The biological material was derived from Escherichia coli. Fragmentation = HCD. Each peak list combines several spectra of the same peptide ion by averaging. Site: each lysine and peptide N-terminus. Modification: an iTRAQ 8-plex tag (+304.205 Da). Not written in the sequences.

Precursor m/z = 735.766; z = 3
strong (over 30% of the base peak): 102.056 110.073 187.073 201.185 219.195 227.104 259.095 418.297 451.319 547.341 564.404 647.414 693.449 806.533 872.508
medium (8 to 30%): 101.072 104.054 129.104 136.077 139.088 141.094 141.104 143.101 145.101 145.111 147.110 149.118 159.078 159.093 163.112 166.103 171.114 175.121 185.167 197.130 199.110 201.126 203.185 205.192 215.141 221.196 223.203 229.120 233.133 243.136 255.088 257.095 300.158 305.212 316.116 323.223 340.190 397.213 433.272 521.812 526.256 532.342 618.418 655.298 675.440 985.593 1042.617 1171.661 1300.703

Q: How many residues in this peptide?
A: A total of 14 residues.

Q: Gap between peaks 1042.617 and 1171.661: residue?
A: They sit 129.044 apart, and that matches glutamate (E) (residue mass 129.043).

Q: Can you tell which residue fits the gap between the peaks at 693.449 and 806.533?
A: Observed difference: 113.084. Matching residue: leucine or isoleucine (L/I). Residue mass: 113.084.

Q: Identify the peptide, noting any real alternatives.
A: IEVPEIGEEVIEIK (99%)

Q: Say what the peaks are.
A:
* 451.319 = y1
* 564.404 = y2
* 693.449 = y3
* 806.533 = y4
* 418.297 = b1
* 547.341 = b2
* 872.508 = b5
* 985.593 = b6
* 1042.617 = b7
* 1171.661 = b8
* 1300.703 = b9
* 675.440 = y3-H2O
* 618.418 = a3
* 300.158 = int(EIG)
* 316.116 = int(GEE)
* 340.190 = int(PEI)
* 397.213 = int(PEIG)
* 526.256 = int(PEIGE)
* 655.298 = int(PEIGEE)
* 102.056 = imm E
* 305.212 = intact tag

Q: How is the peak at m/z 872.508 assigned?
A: Ion b5 is the peak at m/z 872.508: the first 5 residues (IEVPE), charge 1+.

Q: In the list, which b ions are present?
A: b1, b2, b5, b6, b7, b8 and b9.

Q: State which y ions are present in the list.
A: y1, y2, y3 and y4.